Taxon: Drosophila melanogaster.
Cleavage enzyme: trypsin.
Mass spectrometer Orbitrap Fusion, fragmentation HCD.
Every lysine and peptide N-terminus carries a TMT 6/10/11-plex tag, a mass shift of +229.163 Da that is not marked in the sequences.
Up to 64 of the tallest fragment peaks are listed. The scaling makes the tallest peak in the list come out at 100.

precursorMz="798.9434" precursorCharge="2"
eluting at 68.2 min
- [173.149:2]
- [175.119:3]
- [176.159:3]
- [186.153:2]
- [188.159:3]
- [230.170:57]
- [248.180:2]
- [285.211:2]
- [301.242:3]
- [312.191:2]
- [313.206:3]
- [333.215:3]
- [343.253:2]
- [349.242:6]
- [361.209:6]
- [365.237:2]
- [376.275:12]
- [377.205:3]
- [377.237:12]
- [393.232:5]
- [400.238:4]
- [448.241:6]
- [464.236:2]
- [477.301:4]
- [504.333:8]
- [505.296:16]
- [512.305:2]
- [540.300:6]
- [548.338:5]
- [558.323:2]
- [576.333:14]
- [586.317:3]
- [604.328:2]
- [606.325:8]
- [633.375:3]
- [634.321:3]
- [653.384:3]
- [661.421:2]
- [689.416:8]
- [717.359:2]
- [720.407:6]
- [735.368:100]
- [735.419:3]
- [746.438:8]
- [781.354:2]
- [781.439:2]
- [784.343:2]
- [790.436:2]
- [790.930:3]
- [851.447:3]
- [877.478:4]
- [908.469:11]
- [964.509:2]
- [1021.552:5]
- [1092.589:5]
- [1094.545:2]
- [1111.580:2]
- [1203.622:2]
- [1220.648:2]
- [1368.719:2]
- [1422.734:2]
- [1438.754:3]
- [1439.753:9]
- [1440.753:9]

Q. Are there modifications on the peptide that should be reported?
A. Modifications to report: none.

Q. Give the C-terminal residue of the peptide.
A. Lysine, K.

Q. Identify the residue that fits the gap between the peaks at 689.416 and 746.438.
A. The gap amounts to 57.022; the matching residue is glycine (G) at residue mass 57.021.

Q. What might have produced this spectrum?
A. {"FQALGMSEQK": 0.99}

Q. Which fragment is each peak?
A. {"230.170": "whole tag", "349.242": "a(1)", "376.275": "y(1)", "377.237": "b(1)", "477.301": "a(2)", "504.333": "y(2)", "505.296": "b(2)", "548.338": "a(3)", "558.323": "b(3)-H2O", "576.333": "b(3)", "633.375": "y(3)", "661.421": "a(4)", "689.416": "b(4)", "720.407": "y(4)", "746.438": "b(5)", "790.436": "p-NH3(2+)", "851.447": "y(5)", "877.478": "b(6)", "908.469": "y(6)", "964.509": "b(7)", "1021.552": "y(7)", "1092.589": "y(8)", "1220.648": "y(9)"}

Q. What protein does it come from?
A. Probable glutamine--tRNA ligase (GlnRS, Q9Y105), residues 10 to 19.